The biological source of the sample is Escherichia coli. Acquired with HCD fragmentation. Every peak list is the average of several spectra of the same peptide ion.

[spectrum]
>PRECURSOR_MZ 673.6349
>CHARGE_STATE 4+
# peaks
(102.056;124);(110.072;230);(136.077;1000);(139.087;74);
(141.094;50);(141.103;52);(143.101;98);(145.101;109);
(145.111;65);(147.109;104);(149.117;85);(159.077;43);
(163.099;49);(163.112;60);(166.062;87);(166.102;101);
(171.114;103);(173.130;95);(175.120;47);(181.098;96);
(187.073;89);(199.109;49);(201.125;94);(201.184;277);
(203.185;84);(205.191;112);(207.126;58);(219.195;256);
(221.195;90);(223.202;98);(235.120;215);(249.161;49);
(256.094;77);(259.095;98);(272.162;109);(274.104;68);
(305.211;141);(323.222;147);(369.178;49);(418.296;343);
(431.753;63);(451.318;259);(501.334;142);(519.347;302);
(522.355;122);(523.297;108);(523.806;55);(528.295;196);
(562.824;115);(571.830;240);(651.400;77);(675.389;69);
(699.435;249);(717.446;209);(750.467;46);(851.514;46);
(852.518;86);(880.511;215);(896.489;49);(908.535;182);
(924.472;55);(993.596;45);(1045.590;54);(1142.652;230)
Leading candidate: (+304.21)-LTPTYLGESIAVPHGTVEAK(+304.21)
Chance of being right: 99%
Molecular formula: C108[13C]14H199N29[15N]2O36; Calculated monoisotopic mass: 2690.5104 Da; Backbone bonds with an ion: 13 of 19; Protein: PTS system mannitol-specific EIICBA component (mtlA, P00550); Order not fixed by the main ion series: P3-T4, G7-V12
Interpreted peaks:
* 102.056 = imm E
* 110.072 = imm H
* 136.077 = imm Y
* 159.077 = GT internal
* 171.114 = LG internal
* 173.130 = SI-CO internal
* 181.098 = TP-H2O internal
* 187.073 = GE internal
* 199.109 = TP internal
* 201.125 = SI internal
* 207.126 = PH-CO internal
* 235.120 = PH internal
* 256.094 = GES-H2O internal
* 272.162 = SIA internal
* 274.104 = GES internal
* 305.211 = intact tag
* 418.296 = b1+
* 451.318 = y1+
* 501.334 = b2-H2O+
* 519.347 = b2+
* 522.355 = y2+
* 523.297 = y7++
* 523.806 = y7++ isotope
* 562.824 = y8-H2O++
* 571.830 = y8++
* 651.400 = y3+
* 699.435 = b4-H2O+
* 717.446 = b4+
* 750.467 = y4+
* 851.514 = y5+
* 852.518 = a5+
* 880.511 = b5+
* 908.535 = y6+
* 993.596 = b6+
* 1045.590 = y7+
* 1142.652 = y8+